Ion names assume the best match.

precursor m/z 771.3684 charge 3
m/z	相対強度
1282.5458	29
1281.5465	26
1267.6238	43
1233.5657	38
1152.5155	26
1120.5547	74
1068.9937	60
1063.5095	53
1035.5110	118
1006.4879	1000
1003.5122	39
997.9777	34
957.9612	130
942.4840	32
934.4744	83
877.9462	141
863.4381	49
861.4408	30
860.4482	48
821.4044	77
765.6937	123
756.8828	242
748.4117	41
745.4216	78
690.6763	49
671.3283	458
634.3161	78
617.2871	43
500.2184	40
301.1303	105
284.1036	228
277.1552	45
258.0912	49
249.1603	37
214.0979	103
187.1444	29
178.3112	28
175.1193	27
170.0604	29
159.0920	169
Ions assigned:
y1	175.1193
y6	745.4216
y7	860.4482
y12++	756.8828
y13++	821.4044
y14++	877.9462
y15++	957.9612
y16++	1006.4879
y16+++	671.3283
y17++	1063.5095
b2	301.1303
y16-NH3++	997.9777
b2-NH3	284.1036
parent-NH3+++	765.6937
int. PC[+57.0215]	258.0912
int. PC[+57.0215]LE	500.2184
immonium W	159.0920
Peptide call: WNPC[+57.0215]LEPHRFN[+0.9840]DTEVLQR
Match confidence: fairly confident
Competing matches: none
Modified residues: carbamidomethylation on C4 and deamidation on N11; Molecular formula: C101H150N30O31S; Calculated mass: 2311.0804 Da; Error: +1.3 ppm; Intensity explained: 73%; Cleavages seen: 9 of 17; Source protein: Biotinidase (BTD, P43251); Protein positions: 140-157; Organism: Homo sapiens; Observed mass: 2311.083 Da; Residues the ladder does not order: P7-N11, T13-Q17

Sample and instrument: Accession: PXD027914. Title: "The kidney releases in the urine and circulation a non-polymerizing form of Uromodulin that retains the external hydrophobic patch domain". The specimen is from Homo sapiens. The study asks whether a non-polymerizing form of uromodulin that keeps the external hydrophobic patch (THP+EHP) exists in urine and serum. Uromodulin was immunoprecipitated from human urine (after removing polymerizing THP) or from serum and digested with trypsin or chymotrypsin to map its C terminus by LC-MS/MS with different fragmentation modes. Experimental condition: method: Orbitrap Fusion Lumos, trypsin digest, EThcD. Protease: trypsin. The experiment used HCD for fragmentation.